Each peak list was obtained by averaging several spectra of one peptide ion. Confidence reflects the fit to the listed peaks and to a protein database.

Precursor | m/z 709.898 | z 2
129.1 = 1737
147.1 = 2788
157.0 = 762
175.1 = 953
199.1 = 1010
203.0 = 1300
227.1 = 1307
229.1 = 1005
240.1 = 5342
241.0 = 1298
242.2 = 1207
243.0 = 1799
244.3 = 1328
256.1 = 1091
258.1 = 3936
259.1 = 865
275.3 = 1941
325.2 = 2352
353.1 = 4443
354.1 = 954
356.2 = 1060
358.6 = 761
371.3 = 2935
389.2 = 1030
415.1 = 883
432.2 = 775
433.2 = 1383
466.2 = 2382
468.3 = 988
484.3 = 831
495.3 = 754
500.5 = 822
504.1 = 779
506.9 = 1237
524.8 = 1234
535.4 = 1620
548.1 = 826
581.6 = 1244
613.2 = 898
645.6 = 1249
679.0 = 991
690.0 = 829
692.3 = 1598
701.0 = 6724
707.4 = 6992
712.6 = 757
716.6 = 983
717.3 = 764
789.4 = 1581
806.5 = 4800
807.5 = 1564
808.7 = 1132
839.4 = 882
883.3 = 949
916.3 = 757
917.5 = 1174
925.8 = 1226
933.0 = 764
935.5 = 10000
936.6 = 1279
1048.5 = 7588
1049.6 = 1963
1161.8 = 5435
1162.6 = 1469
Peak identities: 147.1 [y1]; 275.3 [y2]; 535.4 [y4]; 707.4 [y6]; 806.5 [y7]; 935.5 [y8]; 468.3 [y8^2]; 1048.5 [y9]; 524.8 [y9^2]; 1161.8 [y10]; 581.6 [y10^2]; 645.6 [y11^2]; 258.1 [b2]; 484.3 [b4]; 613.2 [b5]; 129.1 [y1-18]; 789.4 [y7-17]; 917.5 [y8-18]; 240.1 [b2-18]; 353.1 [b3-18]; 466.2 [b4-18]; 371.3 [y3-17 or b3]; 701.0 [parent-18^2]; 807.5 [y7+i]; 936.6 [y8+i]; 1049.6 [y9+i]; 1162.6 [y10+i]
Likeliest peptide: EQLLEVGDFLKK
Confidence in the match: very strong, 99%
Modified residues: none
Molecular formula: C65H107N15O20
Theoretical neutral mass: 1417.7817 Da
Intensity explained: 68%
Organism: Escherichia coli

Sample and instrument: The sample originates from Escherichia coli. Ion dissociation was performed by HCD. Fragment tolerance: 0.5 m/z.